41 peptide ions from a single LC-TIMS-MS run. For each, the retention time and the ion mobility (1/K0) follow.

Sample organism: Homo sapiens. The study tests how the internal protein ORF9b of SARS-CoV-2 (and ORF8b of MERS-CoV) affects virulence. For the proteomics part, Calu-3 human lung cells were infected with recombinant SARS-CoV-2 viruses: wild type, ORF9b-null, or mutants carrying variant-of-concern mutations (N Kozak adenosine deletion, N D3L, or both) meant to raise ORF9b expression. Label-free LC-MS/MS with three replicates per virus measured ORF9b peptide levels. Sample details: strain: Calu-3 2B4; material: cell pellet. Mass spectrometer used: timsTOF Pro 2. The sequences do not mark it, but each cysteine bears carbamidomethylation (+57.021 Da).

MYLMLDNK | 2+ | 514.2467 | 34.0 min | 0.835
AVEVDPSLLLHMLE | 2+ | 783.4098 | 55.5 min | 1.024
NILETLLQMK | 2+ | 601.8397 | 51.7 min | 0.925
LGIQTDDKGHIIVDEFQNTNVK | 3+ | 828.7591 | 37.1 min | 0.950
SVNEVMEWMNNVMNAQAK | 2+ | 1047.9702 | 51.8 min | 1.165
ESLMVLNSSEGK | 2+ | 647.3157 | 29.9 min | 0.930
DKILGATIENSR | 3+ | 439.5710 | 23.4 min | 0.753
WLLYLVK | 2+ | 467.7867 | 45.5 min | 0.808
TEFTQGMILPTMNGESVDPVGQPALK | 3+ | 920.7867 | 47.9 min | 1.006
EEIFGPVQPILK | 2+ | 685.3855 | 43.5 min | 0.966
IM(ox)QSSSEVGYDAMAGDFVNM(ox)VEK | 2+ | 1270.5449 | 43.1 min | 1.293
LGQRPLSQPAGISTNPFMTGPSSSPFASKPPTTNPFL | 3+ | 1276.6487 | 48.6 min | 1.160
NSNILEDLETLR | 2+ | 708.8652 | 47.2 min | 0.964
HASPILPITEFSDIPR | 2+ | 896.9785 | 44.2 min | 1.152
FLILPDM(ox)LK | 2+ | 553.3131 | 44.1 min | 0.864
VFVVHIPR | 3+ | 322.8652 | 29.7 min | 0.711
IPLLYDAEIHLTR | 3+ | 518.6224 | 42.9 min | 0.842
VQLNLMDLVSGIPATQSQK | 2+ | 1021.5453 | 51.4 min | 1.178
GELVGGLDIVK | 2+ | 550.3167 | 38.6 min | 0.893
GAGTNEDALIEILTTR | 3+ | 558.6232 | 48.6 min | 0.830
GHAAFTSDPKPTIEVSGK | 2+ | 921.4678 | 21.7 min | 1.141
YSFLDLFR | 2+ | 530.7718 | 52.2 min | 0.872
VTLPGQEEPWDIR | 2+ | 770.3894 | 40.5 min | 1.007
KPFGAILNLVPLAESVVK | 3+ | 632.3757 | 52.3 min | 0.848
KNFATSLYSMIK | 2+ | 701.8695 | 39.0 min | 0.985
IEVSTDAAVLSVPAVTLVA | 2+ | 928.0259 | 54.6 min | 1.127
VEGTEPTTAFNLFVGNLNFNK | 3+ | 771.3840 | 52.2 min | 0.988
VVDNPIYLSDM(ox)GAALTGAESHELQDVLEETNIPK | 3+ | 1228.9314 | 51.4 min | 1.181
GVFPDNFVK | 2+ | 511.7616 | 37.2 min | 0.830
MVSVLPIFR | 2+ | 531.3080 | 46.6 min | 0.861
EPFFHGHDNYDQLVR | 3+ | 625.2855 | 31.1 min | 0.834
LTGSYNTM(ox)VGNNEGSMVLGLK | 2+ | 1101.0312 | 38.9 min | 1.194
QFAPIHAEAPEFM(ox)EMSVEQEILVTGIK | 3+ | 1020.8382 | 49.5 min | 1.090
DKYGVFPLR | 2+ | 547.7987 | 31.8 min | 0.917
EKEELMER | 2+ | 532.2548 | 11.0 min | 0.839
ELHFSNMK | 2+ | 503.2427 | 17.5 min | 0.832
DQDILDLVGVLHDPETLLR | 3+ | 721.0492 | 55.4 min | 0.881
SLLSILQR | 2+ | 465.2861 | 42.1 min | 0.819
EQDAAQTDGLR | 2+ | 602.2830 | 26.9 min | 0.902
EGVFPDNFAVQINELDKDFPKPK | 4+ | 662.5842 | 48.4 min | 0.900
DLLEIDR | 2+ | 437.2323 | 30.5 min | 0.788